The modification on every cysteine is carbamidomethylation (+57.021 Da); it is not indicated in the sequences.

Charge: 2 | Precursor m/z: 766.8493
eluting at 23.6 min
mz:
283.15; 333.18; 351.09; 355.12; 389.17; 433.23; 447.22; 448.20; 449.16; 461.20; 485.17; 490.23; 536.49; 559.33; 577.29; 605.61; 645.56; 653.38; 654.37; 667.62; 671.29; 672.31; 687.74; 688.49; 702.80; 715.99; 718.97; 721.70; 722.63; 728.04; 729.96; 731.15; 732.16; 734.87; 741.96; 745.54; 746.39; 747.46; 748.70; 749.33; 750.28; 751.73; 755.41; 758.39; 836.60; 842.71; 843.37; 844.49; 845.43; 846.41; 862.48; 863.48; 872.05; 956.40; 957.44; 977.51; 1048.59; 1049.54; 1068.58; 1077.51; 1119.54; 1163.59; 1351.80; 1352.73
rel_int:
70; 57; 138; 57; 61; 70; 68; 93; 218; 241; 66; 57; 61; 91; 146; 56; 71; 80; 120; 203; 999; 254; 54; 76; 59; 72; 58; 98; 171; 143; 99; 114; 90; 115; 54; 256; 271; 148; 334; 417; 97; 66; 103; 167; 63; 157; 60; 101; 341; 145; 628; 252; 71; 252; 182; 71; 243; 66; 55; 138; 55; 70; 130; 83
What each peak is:
283.15: y2
485.17: y4
671.29: y6
956.40: y8
1119.54: y9
577.29: b5
862.48: b7
1048.59: b9
1163.59: b10
559.33: b5-H2O
746.39: b6-NH3
844.49: b7-H2O
845.43: b7-NH3
672.31: y6 isotope
747.46: b6-NH3 isotope
846.41: b7-NH3 isotope
863.48: b7 isotope
957.44: y8 isotope
1049.54: b9 isotope
Leading candidate: VLNSYWVGEDSTY
Posterior probability: 99%
Other contenders: none close
Mods: none; Monoisotopic mass: 1531.6831 Da; Error: +0.6 ppm; Source protein: Large ribosomal subunit protein eL15 (RPL15, P61313); Protein's organism: Homo sapiens; Termini: one end was not made by the enzyme

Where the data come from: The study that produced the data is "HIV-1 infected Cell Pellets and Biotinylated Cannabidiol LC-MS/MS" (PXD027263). The sample under study is from Homo sapiens. Cell lysates incubated with biotinylated CBD or D-biotin, streptavidin-Sepharose pull-down, TNE50/TNE300 washes; on-bead reduction, alkylation, trypsin digest, ZipTip; nanoLC C18 60 min gradient, Orbitrap Fusion DDA with CID. Sample details: strain: U1 (HIV-1 infected promonocytic cell line); material: cell lysate, monocytes; treatment: D-biotin (control bait); extract: streptavidin pull-down, low salt wash (TNE50 + 0.1% NP40). The enzyme used for digestion was trypsin. The spectra come from Orbitrap Fusion, and fragmentation was by CID. Fragment m/z values are accurate only to about 0.5.